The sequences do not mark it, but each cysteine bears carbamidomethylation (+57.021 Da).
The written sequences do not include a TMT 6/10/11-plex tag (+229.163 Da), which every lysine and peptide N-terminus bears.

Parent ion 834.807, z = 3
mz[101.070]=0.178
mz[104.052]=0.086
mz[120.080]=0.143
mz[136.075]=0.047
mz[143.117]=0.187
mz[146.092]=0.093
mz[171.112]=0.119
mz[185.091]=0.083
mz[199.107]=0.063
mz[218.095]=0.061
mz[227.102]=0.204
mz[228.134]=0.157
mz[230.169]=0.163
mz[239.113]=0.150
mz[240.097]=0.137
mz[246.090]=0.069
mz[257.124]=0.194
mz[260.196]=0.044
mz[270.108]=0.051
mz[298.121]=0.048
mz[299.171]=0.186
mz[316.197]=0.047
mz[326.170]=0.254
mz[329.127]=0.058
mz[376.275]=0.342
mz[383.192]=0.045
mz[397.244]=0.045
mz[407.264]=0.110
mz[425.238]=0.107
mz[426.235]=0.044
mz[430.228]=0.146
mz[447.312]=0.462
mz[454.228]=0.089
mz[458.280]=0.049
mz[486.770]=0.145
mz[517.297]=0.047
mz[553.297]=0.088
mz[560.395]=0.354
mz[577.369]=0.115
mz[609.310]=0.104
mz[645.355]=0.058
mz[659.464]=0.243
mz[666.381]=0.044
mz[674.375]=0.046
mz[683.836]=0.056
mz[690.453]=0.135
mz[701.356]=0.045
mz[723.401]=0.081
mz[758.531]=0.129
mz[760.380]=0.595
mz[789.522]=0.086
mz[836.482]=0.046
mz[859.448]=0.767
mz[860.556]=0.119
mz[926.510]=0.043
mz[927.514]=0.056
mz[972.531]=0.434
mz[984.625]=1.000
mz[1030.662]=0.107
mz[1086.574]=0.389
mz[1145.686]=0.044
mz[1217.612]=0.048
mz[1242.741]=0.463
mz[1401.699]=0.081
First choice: TWGADVINMTTVPEVVLAK (almost certain, 99%)
Modified residues: only the fixed ones | Elemental formula: C108[13C]8H190N24[15N]2O32S | Calculated mass: 2501.3969 Da | Intensity explained: 60% | Bonds covered: 13 of 18 | Species: Felis catus | Neutral mass: 2501.399 Da
Ion assignments:
y1 376.28
y2 447.31
y3 560.40
y4 659.46
y5 758.53
y7 984.63
b2 517.30
b4 645.36
b5 760.38
b6 859.45
b7 972.53
b8 1086.57
b9 1217.61
b11-H2O 1401.70
internal PE-CO 199.11
internal NM-CO 218.10
internal PE 227.10
internal IN 228.13
internal NM 246.09
internal VPE 326.17
internal VPEV 425.24
imm. M 104.05
whole tag 230.17

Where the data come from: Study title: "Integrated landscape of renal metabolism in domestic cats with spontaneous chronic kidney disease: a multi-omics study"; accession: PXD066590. Organism of origin: Felis catus. Recorded for this sample: material: kidney cortex. Protease: trypsin. Spectrometer: Orbitrap Fusion Lumos.